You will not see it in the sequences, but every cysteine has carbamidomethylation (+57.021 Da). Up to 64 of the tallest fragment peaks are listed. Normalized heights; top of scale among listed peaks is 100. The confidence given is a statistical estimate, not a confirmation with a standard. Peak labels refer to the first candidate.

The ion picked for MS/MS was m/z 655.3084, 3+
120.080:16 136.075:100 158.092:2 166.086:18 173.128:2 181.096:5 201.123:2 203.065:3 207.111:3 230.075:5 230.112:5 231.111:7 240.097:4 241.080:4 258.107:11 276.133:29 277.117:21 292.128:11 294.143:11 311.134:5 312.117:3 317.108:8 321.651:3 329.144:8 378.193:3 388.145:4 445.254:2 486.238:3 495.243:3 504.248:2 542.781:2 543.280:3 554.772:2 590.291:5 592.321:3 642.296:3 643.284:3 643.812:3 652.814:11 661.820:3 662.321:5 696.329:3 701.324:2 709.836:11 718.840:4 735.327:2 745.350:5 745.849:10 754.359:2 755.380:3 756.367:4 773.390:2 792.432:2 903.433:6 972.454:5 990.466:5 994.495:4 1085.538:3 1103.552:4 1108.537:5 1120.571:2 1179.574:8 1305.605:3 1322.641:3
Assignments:
- 120.080: imm(F)
- 136.075: imm(Y)
- 166.086: y_1
- 173.128: SI-CO internal
- 201.123: SI internal
- 203.065: SD internal
- 230.075: DN internal
- 230.112: a_2
- 240.097: b_2-H2O
- 241.080: b_2-NH3
- 258.107: b_2
- 276.133: y_2-H2O
- 277.117: y_2-NH3
- 292.128: YQ internal
- 294.143: y_2
- 311.134: b_3-H2O
- 312.117: b_3-NH3
- 317.108: SDN internal
- 321.651: b_6-H2O²⁺
- 329.144: b_3
- 378.193: b_7-H2O²⁺
- 388.145: SDNA internal
- 445.254: PPHI internal
- 495.243: b_9-H2O²⁺
- 504.248: b_9²⁺
- 592.321: PPHIF internal
- 643.284: b_6-NH3
- 652.814: b_12-H2O²⁺
- 661.820: b_12²⁺
- 662.321: b_12²⁺ 13C
- 709.836: b_13-H2O²⁺
- 718.840: b_13²⁺
- 745.350: b_14-H2O²⁺
- 745.849: b_14-NH3²⁺
- 754.359: b_14²⁺
- 755.380: b_7-H2O
- 756.367: b_7-NH3
- 773.390: b_7
- 903.433: b_8-NH3
- 990.466: b_9-NH3
- 1103.552: b_10-NH3
- 1120.571: b_10
- 1305.605: b_12-NH3
- 1322.641: b_12
Proposed peptides: {"QEAPPHIFSISDNAYQF": "99%"}
PTMs: none
Molecular formula: C90H126N22O28
Precursor mass error: -4.0 ppm
Intensity explained: 84%
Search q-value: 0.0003
Observed mass: 1962.903 Da
Peptide ends: one end was not made by the enzyme
Residues the ladder does not order: Q1-E2, P4-I7, F8-S9, S11-D12

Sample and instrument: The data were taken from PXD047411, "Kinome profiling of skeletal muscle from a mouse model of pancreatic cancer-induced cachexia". Taxonomy: Mus musculus. Recorded for this sample: strain: C57BL/6J; material: quadriceps muscle; extract: multiplexed kinase inhibitor bead enrichment. Proteins were digested with trypsin. The mass spectrometer used was Q Exactive HF, with HCD as the fragmentation method.